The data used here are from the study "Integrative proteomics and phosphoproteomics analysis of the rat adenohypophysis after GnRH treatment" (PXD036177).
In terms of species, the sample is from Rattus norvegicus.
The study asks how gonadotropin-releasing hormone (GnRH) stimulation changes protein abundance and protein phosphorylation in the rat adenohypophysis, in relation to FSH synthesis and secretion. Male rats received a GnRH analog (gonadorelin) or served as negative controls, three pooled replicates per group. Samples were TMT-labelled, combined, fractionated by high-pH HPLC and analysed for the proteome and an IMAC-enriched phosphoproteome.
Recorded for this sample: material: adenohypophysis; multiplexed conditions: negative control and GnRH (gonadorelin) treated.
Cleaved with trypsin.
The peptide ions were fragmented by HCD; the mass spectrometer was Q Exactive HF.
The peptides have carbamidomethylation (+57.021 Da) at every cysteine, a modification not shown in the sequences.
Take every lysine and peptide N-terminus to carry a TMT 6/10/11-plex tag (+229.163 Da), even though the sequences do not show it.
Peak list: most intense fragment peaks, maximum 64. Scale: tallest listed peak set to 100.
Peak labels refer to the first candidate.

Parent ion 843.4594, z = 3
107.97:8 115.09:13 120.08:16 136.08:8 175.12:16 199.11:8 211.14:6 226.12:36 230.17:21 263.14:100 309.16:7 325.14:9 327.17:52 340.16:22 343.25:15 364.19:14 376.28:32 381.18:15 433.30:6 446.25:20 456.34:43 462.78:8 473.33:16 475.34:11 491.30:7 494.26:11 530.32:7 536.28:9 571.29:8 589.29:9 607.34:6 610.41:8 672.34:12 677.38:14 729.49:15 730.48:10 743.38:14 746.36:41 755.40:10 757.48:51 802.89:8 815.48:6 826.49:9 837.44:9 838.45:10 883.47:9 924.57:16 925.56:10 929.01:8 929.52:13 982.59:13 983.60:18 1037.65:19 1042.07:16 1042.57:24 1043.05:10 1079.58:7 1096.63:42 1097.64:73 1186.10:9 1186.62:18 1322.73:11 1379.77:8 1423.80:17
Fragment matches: 1042.57 [y_21++ M+1]; 230.17 [tag ion]; 446.25 [b_2]; 1037.65 [y_10]; 924.57 [y_9]; 175.12 [y_1]; 1042.07 [y_21++]; 743.38 [b_5]; 929.52 [y_19++ M+1]; 672.34 [b_4]; 837.44 [precursor-H2O+++]; 929.01 [y_19++]; 462.78 [y_9++]
Top candidate: SEPEAPGSALSVDLPGLLGQLAR with a sodium ion in place of a proton (+21.982 Da); the site is not settled 40% or anything else 60%